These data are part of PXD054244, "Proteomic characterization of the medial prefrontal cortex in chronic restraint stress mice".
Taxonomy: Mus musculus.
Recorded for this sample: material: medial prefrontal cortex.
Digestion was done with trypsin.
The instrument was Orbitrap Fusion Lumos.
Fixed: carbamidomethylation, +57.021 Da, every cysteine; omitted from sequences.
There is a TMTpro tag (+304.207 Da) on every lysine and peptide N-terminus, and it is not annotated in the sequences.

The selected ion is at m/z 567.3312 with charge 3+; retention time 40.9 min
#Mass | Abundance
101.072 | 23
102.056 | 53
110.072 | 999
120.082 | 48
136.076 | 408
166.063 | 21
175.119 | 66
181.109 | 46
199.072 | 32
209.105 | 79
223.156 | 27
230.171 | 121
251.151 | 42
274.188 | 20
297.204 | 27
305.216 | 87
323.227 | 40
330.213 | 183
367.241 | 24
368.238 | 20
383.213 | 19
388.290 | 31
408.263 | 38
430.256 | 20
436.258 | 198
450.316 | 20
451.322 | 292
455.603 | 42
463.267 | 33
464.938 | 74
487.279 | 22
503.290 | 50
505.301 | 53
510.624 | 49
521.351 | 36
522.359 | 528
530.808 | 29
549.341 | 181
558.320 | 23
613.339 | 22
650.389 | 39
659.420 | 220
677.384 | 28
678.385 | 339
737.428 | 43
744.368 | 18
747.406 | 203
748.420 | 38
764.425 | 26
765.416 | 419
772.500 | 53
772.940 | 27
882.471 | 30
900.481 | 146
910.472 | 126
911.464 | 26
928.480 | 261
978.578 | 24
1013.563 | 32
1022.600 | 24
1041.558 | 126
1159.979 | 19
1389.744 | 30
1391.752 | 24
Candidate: MLESYLHAK (99%)
Elemental formula: C65[13C]14H128N14[15N]4O20S
Calculated monoisotopic mass: 1698.9624 Da
Bond coverage: 8 of 8
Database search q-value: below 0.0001
Protein match: Histone-arginine methyltransferase CARM1 (Carm1, Q9WVG6)
Position in protein: 269-277
Observed mass: 1698.972 Da
Stretches of unproven order: none
What each peak is: 102.056 immonium E, 110.072 immonium H, 136.076 immonium Y, 181.109 int(HA-CO), 209.105 int(HA), 223.156 int(LH-CO), 251.151 int(LH), 305.216 intact tag, 330.213 y3++, 408.263 a1, 436.258 b1, 451.322 y1, 503.290 y6-NH3++, 521.351 a2, 522.359 y2, 549.341 b2, 650.389 a3, 659.420 y3, 678.385 b3, 747.406 b4-H2O, 765.416 b4, 772.500 y4, 900.481 a5, 910.472 b5-H2O, 928.480 b5, 1022.600 y6, 1041.558 b6